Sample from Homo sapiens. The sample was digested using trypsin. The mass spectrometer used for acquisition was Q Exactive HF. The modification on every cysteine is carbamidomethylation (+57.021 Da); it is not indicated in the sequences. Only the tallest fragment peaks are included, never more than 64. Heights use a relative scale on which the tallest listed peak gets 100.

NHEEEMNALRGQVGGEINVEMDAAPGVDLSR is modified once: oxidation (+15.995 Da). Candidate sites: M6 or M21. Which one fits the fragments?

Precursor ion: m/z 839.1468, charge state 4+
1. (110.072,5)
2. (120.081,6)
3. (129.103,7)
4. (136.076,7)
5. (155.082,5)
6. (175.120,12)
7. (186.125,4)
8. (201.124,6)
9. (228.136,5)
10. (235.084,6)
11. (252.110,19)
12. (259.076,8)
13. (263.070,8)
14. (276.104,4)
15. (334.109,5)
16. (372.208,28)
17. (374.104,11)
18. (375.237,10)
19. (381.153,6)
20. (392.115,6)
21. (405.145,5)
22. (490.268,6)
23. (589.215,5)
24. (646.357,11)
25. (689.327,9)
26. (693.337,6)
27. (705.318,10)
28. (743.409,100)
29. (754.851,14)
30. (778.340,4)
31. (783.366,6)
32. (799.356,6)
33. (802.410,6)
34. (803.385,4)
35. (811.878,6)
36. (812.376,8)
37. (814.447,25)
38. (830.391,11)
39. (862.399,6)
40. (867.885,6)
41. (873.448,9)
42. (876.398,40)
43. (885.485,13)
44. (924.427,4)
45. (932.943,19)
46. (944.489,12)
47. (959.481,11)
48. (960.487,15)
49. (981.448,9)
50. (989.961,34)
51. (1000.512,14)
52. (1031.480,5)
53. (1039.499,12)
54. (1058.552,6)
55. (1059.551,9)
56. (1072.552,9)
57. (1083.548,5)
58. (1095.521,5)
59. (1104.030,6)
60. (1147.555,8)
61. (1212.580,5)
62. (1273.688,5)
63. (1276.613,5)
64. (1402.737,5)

It is on M21, making the peptide NHEEEMNALRGQVGGEINVEM[Oxidation]DAAPGVDLSR. b16^2 at 876.398, b17^2 at 932.943 and b18^2 at 989.961 will fit M21 but will not fit M6.

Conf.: secure
Ion assignments:
743.409 y7
876.398 b16^2
989.961 b18^2
372.208 y7^2
814.447 y8
252.110 b2
932.943 b17^2
754.851 b13^2
1000.512 y10
885.485 y9
1039.499 b19^2
175.120 y1
374.104 internal EM[Oxidation]D-H2O
646.357 y6
705.318 b12^2
375.237 y3
981.448 b18-NH3^2
1147.555 y11
812.376 b15^2 13C
263.070 internal M[Oxidation]D
811.878 b15^2
381.153 b3
867.885 b16-NH3^2
235.084 b2-NH3
490.268 y4
1104.030 b20^2
392.115 internal EM[Oxidation]D
783.366 b14^2
201.124 internal LS
693.337 b19^3
110.072 imm. H
1083.548 y11-CH4SO
1031.480 b29^3
334.109 internal M[Oxidation]DA
155.082 internal PG
228.136 internal QV
405.145 internal M[Oxidation]DAA
924.427 b17-NH3^2